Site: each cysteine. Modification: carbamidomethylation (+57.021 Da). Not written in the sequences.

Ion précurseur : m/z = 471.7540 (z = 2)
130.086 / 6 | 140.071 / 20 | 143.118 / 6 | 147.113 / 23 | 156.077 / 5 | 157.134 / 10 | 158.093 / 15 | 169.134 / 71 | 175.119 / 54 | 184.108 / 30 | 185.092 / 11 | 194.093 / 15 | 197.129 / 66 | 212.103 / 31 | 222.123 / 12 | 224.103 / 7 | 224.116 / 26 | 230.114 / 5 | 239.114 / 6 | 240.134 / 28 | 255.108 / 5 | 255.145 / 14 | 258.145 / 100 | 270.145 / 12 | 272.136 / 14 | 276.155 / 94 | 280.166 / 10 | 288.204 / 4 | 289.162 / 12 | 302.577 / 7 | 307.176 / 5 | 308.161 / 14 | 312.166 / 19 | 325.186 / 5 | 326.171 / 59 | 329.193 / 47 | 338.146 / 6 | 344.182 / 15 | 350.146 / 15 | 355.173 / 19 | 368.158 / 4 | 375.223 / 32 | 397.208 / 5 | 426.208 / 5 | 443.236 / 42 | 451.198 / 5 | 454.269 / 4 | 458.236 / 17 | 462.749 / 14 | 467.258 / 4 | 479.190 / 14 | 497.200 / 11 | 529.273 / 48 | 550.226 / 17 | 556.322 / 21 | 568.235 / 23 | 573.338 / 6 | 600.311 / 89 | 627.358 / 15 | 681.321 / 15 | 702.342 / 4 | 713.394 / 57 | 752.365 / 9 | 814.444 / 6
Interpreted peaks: 175.119 (y1); 329.193 (y3); 458.236 (y4); 529.273 (y5); 600.311 (y6); 713.394 (y7); 814.444 (y8); 230.114 (b2); 158.093 (y1-NH3); 255.145 (y2-NH3); 312.166 (y3-NH3); 212.103 (b2-H2O); 325.186 (b3-H2O); 326.171 (b3-NH3); 397.208 (b4-NH3); 467.258 (b5-H2O); 462.749 (p-H2O^2)
Best candidate: QTIAAEGPR (confidence 0.99)
Modified residues: none; Formula: C39H67N13O14; Mass error: +0.4 ppm; Explained intensity: 35%; Backbone bonds with an ion: 7 of 8; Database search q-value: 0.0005; From protein: Mitochondrial carnitine/acylcarnitine carrier-like protein (KK1_015451, A0A151SYW4); Species: Cajanus cajan; Observed mass: 941.493 Da

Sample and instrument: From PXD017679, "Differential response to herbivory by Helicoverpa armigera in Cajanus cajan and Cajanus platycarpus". The analysed material came from Cajanus cajan. Conditions of this sample: material: leaf. Cleavage enzyme: trypsin. Measured on Q Exactive HF.